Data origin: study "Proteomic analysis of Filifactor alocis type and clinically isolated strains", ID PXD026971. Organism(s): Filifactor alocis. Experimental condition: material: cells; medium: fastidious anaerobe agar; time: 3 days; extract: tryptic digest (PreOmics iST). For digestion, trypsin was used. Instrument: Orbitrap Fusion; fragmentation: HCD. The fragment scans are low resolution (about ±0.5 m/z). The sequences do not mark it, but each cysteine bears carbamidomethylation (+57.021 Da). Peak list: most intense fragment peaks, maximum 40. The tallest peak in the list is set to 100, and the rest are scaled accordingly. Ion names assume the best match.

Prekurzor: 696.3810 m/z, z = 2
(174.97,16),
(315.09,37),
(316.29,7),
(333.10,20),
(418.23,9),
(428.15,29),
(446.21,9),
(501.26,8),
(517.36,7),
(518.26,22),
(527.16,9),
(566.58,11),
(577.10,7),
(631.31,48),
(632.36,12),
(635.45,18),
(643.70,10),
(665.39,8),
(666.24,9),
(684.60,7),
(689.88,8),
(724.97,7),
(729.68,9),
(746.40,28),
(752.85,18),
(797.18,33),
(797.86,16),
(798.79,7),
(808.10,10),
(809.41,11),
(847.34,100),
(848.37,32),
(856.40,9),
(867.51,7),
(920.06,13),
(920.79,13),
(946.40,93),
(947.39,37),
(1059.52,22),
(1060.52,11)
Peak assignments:
ion	m/z
y4	518.26
y5 +L	631.31
y6 +D	746.40
y7 +T	847.34
y8 +V	946.40
y9 +I	1059.52
b4	333.10
b5 +I	446.21
y4-NH3	501.26
b4-H2O	315.09
b5-H2O	428.15
b6-H2O	527.16
b9-H2O	856.40
a5	418.23
a6	517.36
b2 or y1	174.97
y5 M+1	632.36
y7 M+1	848.37
y8 M+1	947.39
y9 M+1	1060.52
Candidate: SSGTIVTDLPVFR
Certainty: secure, 99%
Explained intensity: 71%
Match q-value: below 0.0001
Protein match: phosphoenolpyruvate carboxykinase (ATP) (HMPREF0389_01410, D6GTH2)
Location: 51-63
Taxon: Filifactor alocis
Measured neutral mass: 1390.747 Da